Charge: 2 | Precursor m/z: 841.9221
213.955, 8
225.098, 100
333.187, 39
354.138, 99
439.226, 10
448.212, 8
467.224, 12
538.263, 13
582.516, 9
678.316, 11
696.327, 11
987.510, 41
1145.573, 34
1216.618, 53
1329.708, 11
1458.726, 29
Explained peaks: 333.187 [y3], 448.212 [y4], 987.510 [y9], 1145.573 [y11], 1216.618 [y12], 1329.708 [y13], 1458.726 [y14], 225.098 [b2], 354.138 [b3], 467.224 [b4], 538.263 [b5], 696.327 [b7], 678.316 [b7-18], 439.226 [a4]
Putative IDs: {"SHEIAGTPTVEIN(deam)GTR": "fairly high, 90%"}
PTMs: deamidation on N13
Molecular formula: C70H115N21O27
Monoisotopic mass: 1681.8271 Da
Backbone bonds with an ion: 7 of 15
Residues whose order the peaks leave open: S1-H2, G6-T7, P8-I12, G14-R16

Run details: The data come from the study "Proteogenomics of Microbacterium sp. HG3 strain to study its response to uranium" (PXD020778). The sample comes from Microbacterium sp. The peptides result from digestion with trypsin. MS instrument: Q Exactive HF.